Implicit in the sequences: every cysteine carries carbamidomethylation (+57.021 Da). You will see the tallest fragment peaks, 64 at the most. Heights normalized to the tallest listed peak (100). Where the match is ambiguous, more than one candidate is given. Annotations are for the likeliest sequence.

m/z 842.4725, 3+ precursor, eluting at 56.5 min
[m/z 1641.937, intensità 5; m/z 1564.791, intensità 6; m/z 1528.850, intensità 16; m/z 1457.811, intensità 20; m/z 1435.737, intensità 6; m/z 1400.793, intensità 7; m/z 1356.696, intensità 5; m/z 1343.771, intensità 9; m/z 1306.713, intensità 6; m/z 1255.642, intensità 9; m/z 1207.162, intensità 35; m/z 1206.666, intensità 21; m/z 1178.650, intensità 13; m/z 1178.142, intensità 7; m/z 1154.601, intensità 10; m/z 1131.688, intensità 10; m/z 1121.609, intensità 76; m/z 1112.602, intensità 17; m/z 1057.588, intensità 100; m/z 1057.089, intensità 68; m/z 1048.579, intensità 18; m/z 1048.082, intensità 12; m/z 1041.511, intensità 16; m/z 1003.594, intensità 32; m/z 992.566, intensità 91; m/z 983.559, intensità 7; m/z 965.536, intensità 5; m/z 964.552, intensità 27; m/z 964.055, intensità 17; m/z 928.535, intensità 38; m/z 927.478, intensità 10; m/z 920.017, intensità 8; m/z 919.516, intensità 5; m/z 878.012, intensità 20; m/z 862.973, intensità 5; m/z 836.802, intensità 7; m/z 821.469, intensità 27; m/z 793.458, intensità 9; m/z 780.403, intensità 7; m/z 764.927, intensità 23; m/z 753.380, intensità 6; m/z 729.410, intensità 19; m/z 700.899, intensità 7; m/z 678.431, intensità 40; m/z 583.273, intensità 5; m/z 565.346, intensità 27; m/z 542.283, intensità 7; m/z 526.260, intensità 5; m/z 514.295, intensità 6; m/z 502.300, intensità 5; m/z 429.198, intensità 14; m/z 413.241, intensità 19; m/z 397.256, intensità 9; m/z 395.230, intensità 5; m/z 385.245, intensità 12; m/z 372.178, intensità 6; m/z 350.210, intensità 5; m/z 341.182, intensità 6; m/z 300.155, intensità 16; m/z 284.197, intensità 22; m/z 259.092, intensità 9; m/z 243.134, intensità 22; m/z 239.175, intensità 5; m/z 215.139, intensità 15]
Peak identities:
  397.256 y3+
  565.346 y5+
  678.431 y6+
  793.458 y7+
  1003.594 y9+
  502.300 y9++
  1131.688 y10+
  1343.771 y12+
  1400.793 y13+
  700.899 y13++
  1457.811 y14+
  729.410 y14++
  1528.850 y15+
  764.927 y15++
  1641.937 y16+
  821.469 y16++
  878.012 y17++
  928.535 y18++
  964.055 y19++
  992.566 y20++
  1057.089 y21++
  1121.609 y22++
  1178.142 y23++
  1206.666 y24++
  284.197 b3+
  413.241 b4+
  542.283 b5+
  920.017 y18-NH3++
  983.559 y20-H2O++
  1048.082 y21-H2O++
  1048.579 y21-NH3++
  1112.602 y22-H2O++
  395.230 b4-H2O+
  753.380 b8-H2O+
  385.245 a4+
  514.295 a5+
  836.802 precursor-NH3+++
  215.139 internal TL
  243.134 internal IE
  259.092 internal EE
  300.155 internal GIE
  341.182 internal PDK
  372.178 internal IEE
  429.198 internal GIEE
  964.552 y19++ 13C
  1057.588 y21++ 13C
  1178.650 y23++ 13C
  1207.162 y24++ 13C
Candidate sequences:
1. LGIEEGATLLAGGPDKPIDLPAHLK - near certain, 99%
PTMs: none; Molecular formula: C114H189N29O35; Monoisotopic mass: 2524.3901 Da; Intensity explained: 90%; Protein: 5-carboxymethyl-2-hydroxymuconate semialdehyde dehydrogenase (hpaE, A0A6L9JJ76); Species: Photorhabdus laumondii; Measured neutral mass: 2524.396 Da; Stretches of unproven order: P14-D15, P17-I18, P21-A22, H23-K25
Probable second peptide in the scan: TDLTTLNFNLSGAYR, 2+, precursor 843.43. Ions: y7+ 780.403, y8+ 927.478, y9+ 1041.511, y10+ 1154.601, y11+ 1255.642, y12+ 1356.696

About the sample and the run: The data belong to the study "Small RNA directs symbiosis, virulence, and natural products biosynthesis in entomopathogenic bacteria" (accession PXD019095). The sample material stems from Photorhabdus laumondii. Protease for the digest: trypsin. Data acquired on Q Exactive.